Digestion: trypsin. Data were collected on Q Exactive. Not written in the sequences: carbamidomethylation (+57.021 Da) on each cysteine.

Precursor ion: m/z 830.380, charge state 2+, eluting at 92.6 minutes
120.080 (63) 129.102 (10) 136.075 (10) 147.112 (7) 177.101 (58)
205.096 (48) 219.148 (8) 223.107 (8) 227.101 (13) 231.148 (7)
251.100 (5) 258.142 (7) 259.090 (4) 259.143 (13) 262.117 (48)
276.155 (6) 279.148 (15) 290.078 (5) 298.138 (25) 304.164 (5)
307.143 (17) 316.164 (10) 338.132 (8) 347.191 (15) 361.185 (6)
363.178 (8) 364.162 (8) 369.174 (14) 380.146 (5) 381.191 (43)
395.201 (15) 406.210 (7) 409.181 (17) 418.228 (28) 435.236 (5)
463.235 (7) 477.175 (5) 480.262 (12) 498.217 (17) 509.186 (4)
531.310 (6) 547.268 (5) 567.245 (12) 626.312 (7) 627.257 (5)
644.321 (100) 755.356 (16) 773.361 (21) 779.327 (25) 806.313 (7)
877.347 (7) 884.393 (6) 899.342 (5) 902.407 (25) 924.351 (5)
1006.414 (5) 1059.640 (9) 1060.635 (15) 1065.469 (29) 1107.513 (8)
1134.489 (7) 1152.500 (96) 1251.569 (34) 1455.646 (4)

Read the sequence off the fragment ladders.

Precursor m/z = 830.380, charge = 2+, neutral mass = 1658.745 Da.

y series, reading in from the C-terminus, initial value water plus a proton (19.018):
y1 147.112: +128.094 = K
y2 276.155: +129.043 = E
y3 347.191: +71.036 = A
y4 418.228: +71.037 = A
y5 547.268: +129.040 = E
y6 644.321: +97.053 = P
y7 773.361: +129.040 = E
y8 902.407: +129.046 = E
y9 1065.469: +163.062 = Y
y10 1152.500: +87.031 = S
y11 1251.569: +99.069 = V
y13 1455.646: +204.077 = possibly F + G (order not shown)
Beyond the last y ion, up to the whole peptide (MH+): 204.11 = possibly F + G (order not shown)

b ladder (N-terminus first), start = proton (1.007):
b2 205.096: +204.089 = possibly F + G (order not shown)
b3 262.117: +57.021 = G
b4 409.181: +147.064 = F

Reading, N- to C-terminus: [204.089]GFVSYEEPEAAEK (unresolved stretches are given as masses).

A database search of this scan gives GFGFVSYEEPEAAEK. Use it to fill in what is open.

GF accounts for the 204.089 gap (calc. 204.090).
Total: 1658.746 Da calculated, 1658.745 Da from the precursor.

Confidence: secure
Assignments: 120.080 = imm(F), 129.102 = y1-H2O+, 136.075 = imm(Y), 147.112 = y1+, 177.101 = a2+, 205.096 = b2+, 223.107 = int(SY-CO), 227.101 = int(EP), 251.100 = int(SY), 258.142 = y2-H2O+, 259.090 = int(EE), 262.117 = b3+, 276.155 = y2+, 298.138 = int(PEA), 304.164 = int(GFV), 347.191 = y3+, 369.174 = int(PEAA), 380.146 = int(SYE), 381.191 = a4+, 409.181 = b4+, 418.228 = y4+, 498.217 = int(PEAAE), 509.186 = int(SYEE), 547.268 = y5+, 626.312 = y6-H2O+, 644.321 = y6+, 755.356 = y7-H2O+, 773.361 = y7+, 884.393 = y8-H2O+, 902.407 = y8+, 1065.469 = y9+, 1134.489 = y10-H2O+, 1152.500 = y10+, 1251.569 = y11+, 1455.646 = y13+